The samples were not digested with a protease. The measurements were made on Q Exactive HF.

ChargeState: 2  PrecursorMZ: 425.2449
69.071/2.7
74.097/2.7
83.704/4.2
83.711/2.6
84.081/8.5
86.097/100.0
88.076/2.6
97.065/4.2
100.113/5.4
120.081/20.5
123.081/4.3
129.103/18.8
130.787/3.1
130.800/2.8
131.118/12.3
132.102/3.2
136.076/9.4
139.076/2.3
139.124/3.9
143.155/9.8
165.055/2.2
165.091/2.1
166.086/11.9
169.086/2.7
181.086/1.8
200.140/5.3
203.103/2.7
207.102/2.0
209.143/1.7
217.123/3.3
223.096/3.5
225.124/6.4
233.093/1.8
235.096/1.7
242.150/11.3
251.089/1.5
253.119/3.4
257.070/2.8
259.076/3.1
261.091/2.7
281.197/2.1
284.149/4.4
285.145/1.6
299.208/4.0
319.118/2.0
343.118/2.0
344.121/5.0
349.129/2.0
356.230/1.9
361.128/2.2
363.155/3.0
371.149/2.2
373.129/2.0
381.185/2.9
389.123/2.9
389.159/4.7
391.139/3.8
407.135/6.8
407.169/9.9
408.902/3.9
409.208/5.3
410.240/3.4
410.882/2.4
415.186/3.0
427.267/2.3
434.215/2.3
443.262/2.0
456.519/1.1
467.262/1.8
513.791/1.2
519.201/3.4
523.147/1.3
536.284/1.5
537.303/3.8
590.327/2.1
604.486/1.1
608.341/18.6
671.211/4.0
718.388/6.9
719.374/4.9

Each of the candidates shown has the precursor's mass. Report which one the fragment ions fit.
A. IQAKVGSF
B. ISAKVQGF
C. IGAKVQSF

IQAKVGSF, candidate A. A count of matched b and y ions gives 6 for A, 1 for B and 4 for C.

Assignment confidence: 99%
Explained peaks: 84.081: immonium K-NH3, 86.097: immonium L/I, 120.081: immonium F, 166.086: y1, 200.140: int(AK), 225.124: b2-NH3, 242.150: b2, 253.119: y2, 299.208: int(AKV), 356.230: int(AKVG), 409.208: y4, 427.267: int(QAKV), 537.303: y5, 590.327: y6-H2O, 608.341: y6, 718.388: y7-H2O, 719.374: y7-NH3